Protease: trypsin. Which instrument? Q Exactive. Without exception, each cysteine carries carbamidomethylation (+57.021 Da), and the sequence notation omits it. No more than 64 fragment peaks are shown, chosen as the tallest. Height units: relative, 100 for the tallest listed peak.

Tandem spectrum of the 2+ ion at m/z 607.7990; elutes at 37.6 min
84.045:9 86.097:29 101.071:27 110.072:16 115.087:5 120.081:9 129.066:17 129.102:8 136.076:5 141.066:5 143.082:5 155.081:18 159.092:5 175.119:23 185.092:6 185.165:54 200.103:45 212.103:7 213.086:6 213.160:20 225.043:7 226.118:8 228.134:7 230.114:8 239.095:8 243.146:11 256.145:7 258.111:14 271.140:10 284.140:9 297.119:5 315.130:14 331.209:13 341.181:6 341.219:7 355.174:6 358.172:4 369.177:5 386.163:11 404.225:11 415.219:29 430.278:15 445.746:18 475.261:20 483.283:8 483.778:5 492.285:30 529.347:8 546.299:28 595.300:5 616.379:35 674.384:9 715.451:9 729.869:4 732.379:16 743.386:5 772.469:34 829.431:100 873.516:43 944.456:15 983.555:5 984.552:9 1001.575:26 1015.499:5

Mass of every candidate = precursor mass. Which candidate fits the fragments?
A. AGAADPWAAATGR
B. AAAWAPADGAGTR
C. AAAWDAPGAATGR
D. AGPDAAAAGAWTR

The answer is A.

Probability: 0.99
Labelled peaks:
829.431  y8
200.103  b3
415.219  y8^2+
546.299  y6
101.071  a2
175.119  y1
475.261  y5
129.066  b2
732.379  y7
944.456  y9
315.130  internal GAAD
258.111  internal AAD
243.146  a4
386.163  b5
404.225  y4
271.140  b4
230.114  internal ATG
212.103  internal ATG-H2O
355.174  internal PWA
159.092  W immonium
1015.499  y10
358.172  a5
Apparently also in the isolation window: LVQTGVSVVGVR (2+, m/z 607.37): b2 213.160, y3 331.209, b3 341.219, y4 430.278, y5 529.347, y6 616.379, y8 772.469, y9 873.516, y10 1001.575